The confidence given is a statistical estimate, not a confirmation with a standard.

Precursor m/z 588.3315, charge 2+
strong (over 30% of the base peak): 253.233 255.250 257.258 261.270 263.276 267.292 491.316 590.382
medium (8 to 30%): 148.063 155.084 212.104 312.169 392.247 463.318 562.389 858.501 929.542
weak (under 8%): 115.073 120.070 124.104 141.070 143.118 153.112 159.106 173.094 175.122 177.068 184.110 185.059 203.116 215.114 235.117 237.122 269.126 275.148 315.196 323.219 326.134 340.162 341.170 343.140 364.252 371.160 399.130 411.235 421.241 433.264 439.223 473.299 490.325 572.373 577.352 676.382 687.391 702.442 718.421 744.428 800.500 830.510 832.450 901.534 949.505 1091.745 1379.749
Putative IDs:
1. [TMTpro]-SVVPGGGAVE (prob. 98%)
Modified residues: a TMTpro tag on the N-terminus
Chemical formula: C45[13C]7H87N11[15N]2O17
Calculated monoisotopic mass: 1174.6518 Da
Bond coverage: 6 of 9
Protein: T-complex protein 1 subunit alpha (TCP1, P18279)
Location: 407-416
Residues the ladder does not order: P4-G7
Matched peaks:
y1: 148.063
b1: 392.247
b2: 491.316
b3: 590.382
b7: 858.501
b8: 929.542
b2-H2O: 473.299
b3-H2O: 572.373
a1: 364.252
a2: 463.318
a3: 562.389
a7: 830.510
internal PGG: 212.104
internal PGGG: 269.126
internal PGGGA: 340.162

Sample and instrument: Sample from Cricetulus griseus. Sample conditions: run type: fraction series; strain: CHO-K1 GS; material: cells; extract: tryptic peptides, high pH reversed-phase fraction; fraction: fraction 1. The protease used was trypsin. The experiment used timsTOF Pro as its mass spectrometer.